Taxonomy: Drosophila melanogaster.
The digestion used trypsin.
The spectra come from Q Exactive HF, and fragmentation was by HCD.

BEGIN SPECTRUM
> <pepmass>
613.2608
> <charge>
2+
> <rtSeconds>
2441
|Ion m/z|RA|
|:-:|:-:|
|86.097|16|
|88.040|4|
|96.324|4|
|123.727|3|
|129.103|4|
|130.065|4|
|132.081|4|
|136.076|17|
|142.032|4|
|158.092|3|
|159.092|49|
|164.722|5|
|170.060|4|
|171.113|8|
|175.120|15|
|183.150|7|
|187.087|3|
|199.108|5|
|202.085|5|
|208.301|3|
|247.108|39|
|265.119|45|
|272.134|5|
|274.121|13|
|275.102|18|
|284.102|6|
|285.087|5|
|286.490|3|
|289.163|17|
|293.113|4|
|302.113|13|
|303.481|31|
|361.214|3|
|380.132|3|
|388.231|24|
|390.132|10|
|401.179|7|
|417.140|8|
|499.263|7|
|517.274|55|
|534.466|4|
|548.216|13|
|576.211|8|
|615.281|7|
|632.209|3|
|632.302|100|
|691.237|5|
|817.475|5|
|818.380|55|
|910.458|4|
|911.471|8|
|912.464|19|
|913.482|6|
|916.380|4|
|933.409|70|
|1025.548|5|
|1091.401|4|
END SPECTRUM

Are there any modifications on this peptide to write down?
No, none to report.

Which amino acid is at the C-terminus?
Arginine, symbol R.

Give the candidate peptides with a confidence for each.
EYDWDEVNR
Match confidence: 0.99

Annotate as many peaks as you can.
175.12	y1+ +R
289.16	y2+ +N
388.23	y3+ +V
517.27	y4+ +E
632.30	y5+ +D
818.38	y6+ +W
933.41	y7+ +D
293.11	b2+ +EY
158.09	y1-NH3+
272.13	y2-NH3+
499.26	y4-H2O+
615.28	y5-NH3+
401.18	y6-NH3++
916.38	y7-NH3+
275.10	b2-H2O+
390.13	b3-H2O+
576.21	b4-H2O+
691.24	b5-H2O+
265.12	a2+
274.12	internal DW-CO
302.11	internal DW
417.14	internal DWD
88.04	imm(D)
136.08	imm(Y)
159.09	imm(W)

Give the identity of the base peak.
For m/z 632.302, the assignment is y5+: the last 5 residues (DEVNR), charge 1+.

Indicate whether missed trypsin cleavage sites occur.
Missed cleavages: none.

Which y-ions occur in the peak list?
y1, y2, y3, y4, y5, y6 and y7.

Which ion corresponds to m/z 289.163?
At m/z 289.163: y2+, corresponding to the last 2 residues (NR), charge 1+.